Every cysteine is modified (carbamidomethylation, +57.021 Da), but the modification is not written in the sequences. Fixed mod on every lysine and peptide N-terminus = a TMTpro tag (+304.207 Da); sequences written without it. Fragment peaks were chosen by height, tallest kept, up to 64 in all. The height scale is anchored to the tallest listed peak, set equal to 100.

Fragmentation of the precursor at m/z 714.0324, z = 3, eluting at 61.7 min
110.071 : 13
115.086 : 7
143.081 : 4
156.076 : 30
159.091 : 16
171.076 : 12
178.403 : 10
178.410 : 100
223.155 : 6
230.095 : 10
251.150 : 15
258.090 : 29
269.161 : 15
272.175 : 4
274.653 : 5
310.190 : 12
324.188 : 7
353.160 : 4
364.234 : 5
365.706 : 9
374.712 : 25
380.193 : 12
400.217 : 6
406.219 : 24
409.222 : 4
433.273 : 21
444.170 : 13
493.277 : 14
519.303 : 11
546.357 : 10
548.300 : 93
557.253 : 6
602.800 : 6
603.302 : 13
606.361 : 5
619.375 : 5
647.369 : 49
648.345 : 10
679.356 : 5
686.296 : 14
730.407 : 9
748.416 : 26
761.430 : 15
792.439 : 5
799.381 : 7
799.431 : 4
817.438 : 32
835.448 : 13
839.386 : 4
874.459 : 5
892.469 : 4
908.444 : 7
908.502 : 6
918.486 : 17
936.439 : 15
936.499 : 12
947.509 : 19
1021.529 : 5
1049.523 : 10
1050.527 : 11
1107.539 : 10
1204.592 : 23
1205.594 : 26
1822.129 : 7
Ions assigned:
y1 +H: 156.08
y2 +L: 269.16
y3 +H: 406.22
y4 +I: 519.30
y5 +E: 648.35
y6 +I: 761.43
y7 +W: 947.51
y8 +C: 1107.54
y9 +P: 1204.59
y9²⁺: 602.80
b1 +Q: 433.27
b2 +D: 548.30
b3 +V: 647.37
b4 +T: 748.42
b5 +S: 835.45
b6 +T: 936.50
y2-H2O: 251.15
b4-H2O: 730.41
b5-H2O: 817.44
b6-H2O: 918.49
a3: 619.38
a6: 908.50
int(PC-CO): 230.10
int(PC): 258.09
int(IHL): 364.23
int(EIH): 380.19
int(PCW): 444.17
int(IEIH): 493.28
int(PCWI): 557.25
int(PCWIE): 686.30
int(PCWIEI): 799.38
Imm-H: 110.07
Imm-W: 159.09
y9 M+1: 1205.59
Ranking:
1. QDVTSTPCWIEIHLH | 99%
PTMs: only the fixed ones
Elemental formula: C89[13C]7H147N23[15N]2O28S
Precursor error: +0.5 ppm
Share of listed intensity explained: 66%
Backbone bonds with an ion: 14 of 14
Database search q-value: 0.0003
Observed mass: 2139.075 Da
Cleavage: one end was not made by the enzyme

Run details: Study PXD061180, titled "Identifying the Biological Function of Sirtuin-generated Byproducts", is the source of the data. organism=Homo sapiens. The sample: strain: HCT116; material: cell lysate; extract: soluble fraction after 48-58 °C heat gradient; multiplexed treatments: water control, O-acetyl-ADP-ribose, ADP-ribose, nicotinamide, NAD, AMP (1 mM each). The enzyme used for digestion was trypsin. Spectra were acquired by HCD fragmentation; the instrument was Orbitrap Fusion Lumos.